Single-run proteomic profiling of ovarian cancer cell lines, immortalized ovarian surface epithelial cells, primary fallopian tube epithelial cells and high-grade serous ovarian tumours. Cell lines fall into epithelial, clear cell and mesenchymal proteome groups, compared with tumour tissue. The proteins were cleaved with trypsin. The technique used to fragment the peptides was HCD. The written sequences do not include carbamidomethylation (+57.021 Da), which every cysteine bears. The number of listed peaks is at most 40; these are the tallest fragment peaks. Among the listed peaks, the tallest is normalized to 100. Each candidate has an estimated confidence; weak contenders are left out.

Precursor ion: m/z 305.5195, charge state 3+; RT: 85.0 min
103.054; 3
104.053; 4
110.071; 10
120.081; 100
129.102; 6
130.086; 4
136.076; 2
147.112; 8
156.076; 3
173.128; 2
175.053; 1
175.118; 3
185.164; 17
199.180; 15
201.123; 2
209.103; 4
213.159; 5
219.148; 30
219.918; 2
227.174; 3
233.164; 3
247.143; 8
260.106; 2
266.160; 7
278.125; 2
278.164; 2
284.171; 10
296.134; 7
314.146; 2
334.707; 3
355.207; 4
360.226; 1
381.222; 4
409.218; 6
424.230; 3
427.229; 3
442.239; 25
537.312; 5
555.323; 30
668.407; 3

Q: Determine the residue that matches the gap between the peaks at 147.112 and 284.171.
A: Here the gap is 137.059, a match for histidine (H) with its residue mass of 137.059.

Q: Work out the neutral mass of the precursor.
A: It comes to 913.537 Da, via (m/z − 1.00728) × 3.

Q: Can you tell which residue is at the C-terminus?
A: Lysine, symbol K.

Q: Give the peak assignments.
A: 110.071 Imm-H | 120.081 Imm-F | 129.102 y1-H2O | 130.086 y1-NH3 | 147.112 y1 | 173.128 internal LS-CO | 185.164 internal VI-CO | 199.180 internal IL-CO | 201.123 internal LS | 209.103 internal AH | 213.159 internal VI | 219.148 a2 | 227.174 internal IL | 247.143 b2 | 266.160 y2-H2O | 278.125 internal SAH-H2O | 278.164 y5^2 | 284.171 y2 | 296.134 internal SAH | 334.707 y6^2 | 355.207 y3 | 360.226 b3 | 409.218 internal LSAH | 424.230 y4-H2O | 442.239 y4 | 537.312 y5-H2O | 555.323 y5 | 668.407 y6

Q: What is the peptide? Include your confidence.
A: FVILSAHK [almost certain, 99%]

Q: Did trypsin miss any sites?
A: No, none.